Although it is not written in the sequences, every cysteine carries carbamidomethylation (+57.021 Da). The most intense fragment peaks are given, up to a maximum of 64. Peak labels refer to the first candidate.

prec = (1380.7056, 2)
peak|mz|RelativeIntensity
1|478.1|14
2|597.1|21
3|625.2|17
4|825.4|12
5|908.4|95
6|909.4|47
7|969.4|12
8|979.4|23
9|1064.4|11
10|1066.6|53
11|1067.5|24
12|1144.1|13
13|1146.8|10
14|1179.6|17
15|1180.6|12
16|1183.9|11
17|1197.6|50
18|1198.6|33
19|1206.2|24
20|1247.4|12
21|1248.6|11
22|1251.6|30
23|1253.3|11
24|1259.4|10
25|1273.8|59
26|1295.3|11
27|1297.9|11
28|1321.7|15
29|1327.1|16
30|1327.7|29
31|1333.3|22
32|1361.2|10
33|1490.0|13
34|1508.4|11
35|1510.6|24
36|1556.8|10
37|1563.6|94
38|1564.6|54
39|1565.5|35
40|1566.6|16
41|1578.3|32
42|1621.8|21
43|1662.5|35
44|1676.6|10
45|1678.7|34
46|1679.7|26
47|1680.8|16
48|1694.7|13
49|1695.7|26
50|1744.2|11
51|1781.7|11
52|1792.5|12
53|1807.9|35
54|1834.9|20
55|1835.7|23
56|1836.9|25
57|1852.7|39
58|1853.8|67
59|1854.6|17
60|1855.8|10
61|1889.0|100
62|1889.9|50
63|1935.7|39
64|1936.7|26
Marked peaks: 478.1 [y4]; 625.2 [y5]; 908.4 [y8]; 979.4 [y9]; 1066.6 [y10]; 1179.6 [y11]; 1563.6 [y15]; 1678.7 [y16]; 1935.7 [y19]; 597.1 [b5]; 825.4 [b7]; 969.4 [b9]; 1197.6 [b11]; 1510.6 [b14]; 1694.7 [b16]; 1781.7 [b17]; 1852.7 [b18]; 1064.4 [b10-H2O]; 1676.6 [b16-H2O]; 1834.9 [b18-H2O]; 909.4 [y8+i]; 1067.5 [y10+i]; 1198.6 [b11+i]; 1564.6 [y15+i]; 1679.7 [y16+i]; 1835.7 [b18-H2O+i]; 1936.7 [y19+i]
Call: INQQILDGSLDPSEAISAPSVFPYAK
Confidence: strong
Close rivals: none in contention
Mods: none
Molecular formula: C124H194N30O41
Calculated monoisotopic mass: 2759.4018 Da
Explained intensity: 49%
Bonds covered: 12 of 25
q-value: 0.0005
Order not fixed by the main ion series: I1-I5, L6-D7, G8-S9, P12-E14, P19-V21, P23-K26

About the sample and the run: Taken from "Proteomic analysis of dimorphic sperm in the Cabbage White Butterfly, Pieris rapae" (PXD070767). Material from Pieris rapae rapae was analysed. Sample details: health: wild-caught adult male. Proteolytic enzyme: trypsin. Instrument and fragmentation method: Orbitrap Fusion Lumos, CID. Expect fragment mass errors of up to 0.5 m/z.